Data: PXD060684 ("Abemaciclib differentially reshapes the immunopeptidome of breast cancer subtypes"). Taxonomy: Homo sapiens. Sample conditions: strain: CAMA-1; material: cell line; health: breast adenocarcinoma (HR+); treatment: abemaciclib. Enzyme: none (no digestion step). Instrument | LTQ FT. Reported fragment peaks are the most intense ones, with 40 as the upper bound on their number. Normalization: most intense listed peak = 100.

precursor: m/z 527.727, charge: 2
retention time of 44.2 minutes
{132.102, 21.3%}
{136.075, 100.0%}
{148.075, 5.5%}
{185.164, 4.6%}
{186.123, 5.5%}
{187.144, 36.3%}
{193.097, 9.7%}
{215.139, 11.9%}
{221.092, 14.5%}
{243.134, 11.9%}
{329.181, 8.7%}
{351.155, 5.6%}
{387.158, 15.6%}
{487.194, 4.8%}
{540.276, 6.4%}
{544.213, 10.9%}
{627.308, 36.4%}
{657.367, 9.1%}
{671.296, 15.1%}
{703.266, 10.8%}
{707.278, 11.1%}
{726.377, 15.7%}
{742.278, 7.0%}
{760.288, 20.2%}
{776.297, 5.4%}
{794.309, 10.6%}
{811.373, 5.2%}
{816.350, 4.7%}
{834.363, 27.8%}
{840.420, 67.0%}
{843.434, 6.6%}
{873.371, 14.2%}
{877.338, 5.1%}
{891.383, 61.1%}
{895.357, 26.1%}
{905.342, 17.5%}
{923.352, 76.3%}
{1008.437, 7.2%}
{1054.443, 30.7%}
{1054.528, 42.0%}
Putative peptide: YGYGHESEL
ID confidence: near certain
Other contenders: none
Elemental formula: C47H63N11O17; Share of listed intensity explained: 57%; Backbone bonds with an ion: 6 of 8; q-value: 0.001; Protein: RNA-binding protein 4 (RBM4, Q9BWF3); Residues: 325-333; Order taken from the database: G4-E6
Assigned peaks:
{132.102, 21.3%} "y1"
{136.075, 100.0%} "immonium Y"
{148.075, 5.5%} "unassigned"
{185.164, 4.6%} "unassigned"
{186.123, 5.5%} "unassigned"
{187.144, 36.3%} "unassigned"
{193.097, 9.7%} "a2"
{215.139, 11.9%} "unassigned"
{221.092, 14.5%} "b2"
{243.134, 11.9%} "y2-H2O"
{329.181, 8.7%} "unassigned"
{351.155, 5.6%} "unassigned"
{387.158, 15.6%} "unassigned"
{487.194, 4.8%} "int YGHE"
{540.276, 6.4%} "unassigned"
{544.213, 10.9%} "unassigned"
{627.308, 36.4%} "unassigned"
{657.367, 9.1%} "unassigned"
{671.296, 15.1%} "y6"
{703.266, 10.8%} "unassigned"
{707.278, 11.1%} "b6"
{726.377, 15.7%} "unassigned"
{742.278, 7.0%} "unassigned"
{760.288, 20.2%} "unassigned"
{776.297, 5.4%} "b7-H2O"
{794.309, 10.6%} "b7"
{811.373, 5.2%} "unassigned"
{816.350, 4.7%} "y7-H2O"
{834.363, 27.8%} "y7"
{840.420, 67.0%} "unassigned"
{843.434, 6.6%} "unassigned"
{873.371, 14.2%} "y8-H2O"
{877.338, 5.1%} "unassigned"
{891.383, 61.1%} "y8"
{895.357, 26.1%} "a8"
{905.342, 17.5%} "b8-H2O"
{923.352, 76.3%} "b8"
{1008.437, 7.2%} "unassigned"
{1054.443, 30.7%} "precursor"
{1054.528, 42.0%} "unassigned"